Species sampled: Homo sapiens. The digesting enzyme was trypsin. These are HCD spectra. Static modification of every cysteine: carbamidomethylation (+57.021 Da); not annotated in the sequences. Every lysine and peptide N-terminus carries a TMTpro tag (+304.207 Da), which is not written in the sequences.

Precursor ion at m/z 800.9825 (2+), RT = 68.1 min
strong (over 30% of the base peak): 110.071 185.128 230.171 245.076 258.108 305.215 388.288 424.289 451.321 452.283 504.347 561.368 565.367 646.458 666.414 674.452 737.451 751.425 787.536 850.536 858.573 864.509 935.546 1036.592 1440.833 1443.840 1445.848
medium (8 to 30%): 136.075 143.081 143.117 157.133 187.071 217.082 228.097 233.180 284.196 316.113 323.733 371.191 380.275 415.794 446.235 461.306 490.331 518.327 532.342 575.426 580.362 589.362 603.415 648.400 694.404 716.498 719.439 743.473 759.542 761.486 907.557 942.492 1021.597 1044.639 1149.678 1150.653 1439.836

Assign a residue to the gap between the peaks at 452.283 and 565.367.
The gap is 113.084, which matches leucine or isoleucine (L/I), residue mass 113.084.

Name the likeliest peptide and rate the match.
1) FLTALGNEK | 99%

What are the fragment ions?
cleaved tag: 305.215
a1+: 424.289
y1+: 451.321
b1+: 452.283
b2+: 565.367
y2+: 580.362
b3-H2O+: 648.400
b3+: 666.414
y3+: 694.404
b4-H2O+: 719.439
b4+: 737.451
y4+: 751.425
b5+: 850.536
y5+: 864.509
b6+: 907.557
y6+: 935.546
b7+: 1021.597
y7+: 1036.592
y8+: 1149.678

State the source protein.
Histone-lysine N-methyltransferase SETD2 (SETD2, Q9BYW2), residues 88 to 96.

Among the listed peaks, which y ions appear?
y1, y2, y3, y4, y5, y6, y7 and y8.